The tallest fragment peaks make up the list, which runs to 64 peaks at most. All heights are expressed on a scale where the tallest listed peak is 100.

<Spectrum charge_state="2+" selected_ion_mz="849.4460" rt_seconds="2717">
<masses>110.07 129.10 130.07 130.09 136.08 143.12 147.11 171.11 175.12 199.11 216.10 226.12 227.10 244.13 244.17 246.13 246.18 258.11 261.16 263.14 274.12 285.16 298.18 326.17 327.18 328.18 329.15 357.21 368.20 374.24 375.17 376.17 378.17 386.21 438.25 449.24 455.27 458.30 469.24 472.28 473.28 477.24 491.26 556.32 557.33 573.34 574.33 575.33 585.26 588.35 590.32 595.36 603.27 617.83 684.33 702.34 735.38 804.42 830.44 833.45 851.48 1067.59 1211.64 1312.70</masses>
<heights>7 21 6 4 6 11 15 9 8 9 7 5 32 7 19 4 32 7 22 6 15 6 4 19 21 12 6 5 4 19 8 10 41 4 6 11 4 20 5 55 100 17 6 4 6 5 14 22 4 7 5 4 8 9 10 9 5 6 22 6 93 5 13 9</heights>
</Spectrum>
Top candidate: GLNTTGSTNSGLHPTLK (very likely)
Modifications: none | Formula: C71H120N22O26 | Precursor mass error: +1.8 ppm | Cleavages seen: 8 of 16 | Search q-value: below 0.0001 | Neutral mass: 1696.877 Da | Order not fixed by the main ion series: G1-L2, G6-S7, T8-L12, P14-L16
Marked peaks: imm(H) 110.07; y1-18 129.10; y1-17 130.09; a2 143.12; y1 147.11; b2 171.11; b3 285.16; b4-18 368.20; b4 386.21; y4 458.30; b5-18 469.24; y5 595.36; y10 1067.59; y12 1211.64; y13 1312.70

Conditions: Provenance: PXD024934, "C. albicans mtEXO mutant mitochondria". Material from Candida albicans was analysed. The sample: material: isolated mitochondria; extract: FASP trypsin digest. The peptides come from proteins digested with trypsin. The instrument in this experiment was LTQ Orbitrap Elite; ions were fragmented by HCD.